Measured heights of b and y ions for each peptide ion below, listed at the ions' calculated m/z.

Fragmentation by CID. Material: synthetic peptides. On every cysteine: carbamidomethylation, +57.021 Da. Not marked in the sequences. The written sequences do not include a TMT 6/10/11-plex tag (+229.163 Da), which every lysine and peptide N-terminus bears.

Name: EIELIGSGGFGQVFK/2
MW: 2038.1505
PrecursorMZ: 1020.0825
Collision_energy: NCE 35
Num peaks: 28
359.213 18 b1
376.276 12 y1
472.297 13 b2
523.344 23 y2
601.339 59 b3
622.413 12 y3
714.424 81 b4
750.471 5 y4
807.493 21 y5
827.508 64 b5
840.980 1 y14 2+
884.529 23 b6
954.561 11 y6
971.561 17 b7
1028.583 3 b8
1068.604 26 y8
1085.604 11 b9
1155.636 24 y9
1212.657 100 y10
1232.672 11 b10
1289.694 4 b11
1325.741 39 y11
1417.752 11 b12
1438.826 15 y12
1516.821 10 b13
1567.868 9 y13
1663.889 8 b14
1680.952 9 y14

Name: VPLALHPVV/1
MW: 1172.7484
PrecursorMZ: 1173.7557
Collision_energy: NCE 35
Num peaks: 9
329.239 1 b1
451.266 1 y4
539.375 5 b3
610.413 20 b4
723.497 46 b5
845.524 28 y8
860.556 100 b6
957.608 3 b7
1056.677 14 b8

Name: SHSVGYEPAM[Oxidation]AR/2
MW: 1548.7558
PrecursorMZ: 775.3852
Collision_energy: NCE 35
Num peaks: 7
541.293 17 b3
561.281 50 y5
640.362 33 b4
697.383 17 b5
860.446 17 b6
910.409 33 y8
989.489 100 b7